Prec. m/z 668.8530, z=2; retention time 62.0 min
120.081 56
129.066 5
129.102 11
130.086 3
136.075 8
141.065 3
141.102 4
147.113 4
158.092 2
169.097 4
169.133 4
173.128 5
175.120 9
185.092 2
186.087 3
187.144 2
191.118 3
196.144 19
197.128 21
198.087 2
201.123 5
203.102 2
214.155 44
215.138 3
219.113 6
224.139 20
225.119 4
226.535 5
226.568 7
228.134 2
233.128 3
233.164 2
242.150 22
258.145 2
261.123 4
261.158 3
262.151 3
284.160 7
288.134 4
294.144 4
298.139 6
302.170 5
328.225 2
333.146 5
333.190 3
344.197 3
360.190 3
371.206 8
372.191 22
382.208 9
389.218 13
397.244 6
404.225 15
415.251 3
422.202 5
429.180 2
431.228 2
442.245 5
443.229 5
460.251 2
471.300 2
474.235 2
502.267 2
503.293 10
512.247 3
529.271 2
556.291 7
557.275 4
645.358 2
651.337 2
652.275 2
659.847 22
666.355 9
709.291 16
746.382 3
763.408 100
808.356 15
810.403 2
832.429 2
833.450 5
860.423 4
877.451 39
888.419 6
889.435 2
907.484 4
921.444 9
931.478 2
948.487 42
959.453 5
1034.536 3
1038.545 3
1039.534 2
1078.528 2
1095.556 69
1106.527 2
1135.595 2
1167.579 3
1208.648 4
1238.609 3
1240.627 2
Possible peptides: {"QLFANPYVAASR": 0.99}
Mods: none; Molecular formula: C61H93N17O17; Error: -1.6 ppm; Share of listed intensity explained: 69%; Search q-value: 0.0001; From protein: Acetyl-CoA carboxylase, carboxyltransferase component (Subunits alpha and beta) (Ferpe_1626, H9UDU2); Residues: 463-474; Neutral mass: 1335.691 Da
Peak annotations:
y1 175.12
y2 262.15
y3 333.19
y4 404.23
y5 503.29
y6 666.36
y7 763.41
y7++ 382.21
y8 877.45
y9 948.49
y10 1095.56
y11 1208.65
b2 242.15
b3 389.22
b4 460.25
y1-NH3 158.09
y7-NH3 746.38
y8-NH3 860.42
y10-NH3 1078.53
b2-H2O 224.14
b3-H2O 371.21
b3-NH3 372.19
b4-H2O 442.25
b4-NH3 443.23
b5-H2O 556.29
b5-NH3 557.28
a2 214.16
prec-H2O++ 659.85
int AN 186.09
int FA-CO 191.12
int FA 219.11
int PY-CO 233.13
int LF-CO 233.16
int PY 261.12
int LF 261.16
int PYV 360.19
int PYVA 431.23
int NPYV 474.24
int PYVAA 502.27
immonium F 120.08
immonium Y 136.08

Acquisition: Source organism: Fervidobacterium pennivorans DSM 9078. Recorded for this sample: strain: DSM 9078; genome: CP003260. Digestion enzyme: trypsin. The spectra were recorded on Orbitrap Exploris 480.